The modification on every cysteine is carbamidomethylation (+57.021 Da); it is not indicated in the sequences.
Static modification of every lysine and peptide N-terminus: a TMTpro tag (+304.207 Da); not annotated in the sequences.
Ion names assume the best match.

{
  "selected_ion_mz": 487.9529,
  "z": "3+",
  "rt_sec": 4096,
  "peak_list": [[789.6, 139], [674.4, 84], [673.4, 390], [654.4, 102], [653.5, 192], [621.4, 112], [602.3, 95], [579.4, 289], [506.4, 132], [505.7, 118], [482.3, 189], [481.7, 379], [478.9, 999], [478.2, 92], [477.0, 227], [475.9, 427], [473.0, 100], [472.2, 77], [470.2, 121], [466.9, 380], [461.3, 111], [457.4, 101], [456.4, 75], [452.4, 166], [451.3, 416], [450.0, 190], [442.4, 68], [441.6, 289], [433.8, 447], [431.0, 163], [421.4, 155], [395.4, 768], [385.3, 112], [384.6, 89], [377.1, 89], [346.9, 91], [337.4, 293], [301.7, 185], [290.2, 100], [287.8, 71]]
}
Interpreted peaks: y1 +K 451.3, y3 +GL 621.4, y4^2 +A 346.9, y5 +P 789.6, y5^2 395.4, y6^2 +A 431.0, b2 +CH 602.3, b2^2 301.7, b3 +A 673.4, b3^2 337.4, b5^2 +PA 421.4, b6^2 +G 450.0, b7^2 +L 506.4, precursor-H2O^3 482.3, y1 M+1 452.4, b3 M+1 674.4
Best hit: CHAPAGLK
Match confidence: confident, 99%
Close rivals: n/a
Bonds covered: 6 of 7 | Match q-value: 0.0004 | Taxon: Homo sapiens | Observed mass: 1460.837 Da

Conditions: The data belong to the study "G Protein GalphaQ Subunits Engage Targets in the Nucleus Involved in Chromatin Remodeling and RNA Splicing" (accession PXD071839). The sample analysed here came from Homo sapiens. Sample conditions: strain: HEK293A; material: cells; extract: streptavidin pulldown of biotinylated proteins; multiplexed conditions: Galphaq(Q209L)-TurboID, Galphaq(wild type)-TurboID, TurboID-CaaX control. Digest: trypsin. MS instrument: Orbitrap Fusion | fragmentation: CID. Fragments were measured at unit resolution, so match them within 0.5 m/z.